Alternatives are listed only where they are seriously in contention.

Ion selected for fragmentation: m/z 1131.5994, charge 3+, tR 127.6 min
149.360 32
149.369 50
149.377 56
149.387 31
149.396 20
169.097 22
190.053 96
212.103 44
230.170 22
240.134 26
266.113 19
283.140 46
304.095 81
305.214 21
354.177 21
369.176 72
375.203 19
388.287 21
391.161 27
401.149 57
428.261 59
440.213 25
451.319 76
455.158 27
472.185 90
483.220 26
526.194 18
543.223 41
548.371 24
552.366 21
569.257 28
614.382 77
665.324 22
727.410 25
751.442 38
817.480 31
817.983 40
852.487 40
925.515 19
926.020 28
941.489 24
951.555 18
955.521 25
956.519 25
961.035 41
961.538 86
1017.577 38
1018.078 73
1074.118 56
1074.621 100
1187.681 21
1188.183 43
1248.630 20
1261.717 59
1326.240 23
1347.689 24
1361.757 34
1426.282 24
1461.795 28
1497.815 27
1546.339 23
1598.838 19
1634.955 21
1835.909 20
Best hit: [Acetyl]-M[Oxidation]NPAAEAEFNILLATDSYK[TMTpro]VTHYK[TMTpro]
P(correct): 0.99
Molecular formula: C141[13C]14H240N32[15N]4O46S | Share of listed intensity explained: 63% | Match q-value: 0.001 | Neutral mass: 3391.776 Da
Annotation:
1074.621	y13²⁺ 13C
190.053	b1
472.185	b4
961.538	y11²⁺ 13C
304.095	b2
614.382	y2
451.319	y1
1018.078	y12²⁺ 13C
369.176	int(PAAE)
401.149	b3
1074.118	y13²⁺
283.140	int(NPA)
1188.183	y15²⁺ 13C
543.223	b5
961.035	y11²⁺
852.487	y4
817.983	y8²⁺ 13C
751.442	y3
1017.577	y12²⁺
817.480	y8²⁺
569.257	int(PAAEAE)
926.020	y10²⁺ 13C
455.158	b4-NH3
391.161	int(EFN)
240.134	int(PAA)
440.213	int(PAAEA)
1187.681	y15²⁺
305.214	cleaved tag
354.177	int(NPAA)
925.515	y10²⁺
375.203	int(FNI)
951.555	y5
526.194	b5-NH3

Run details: The specimen is from Homo sapiens. Sample conditions: strain: GSC456; material: glioblastoma stem cells; health: glioblastoma; fraction: 04. Digestion was done with trypsin. Acquisition: HCD on Orbitrap Fusion Lumos.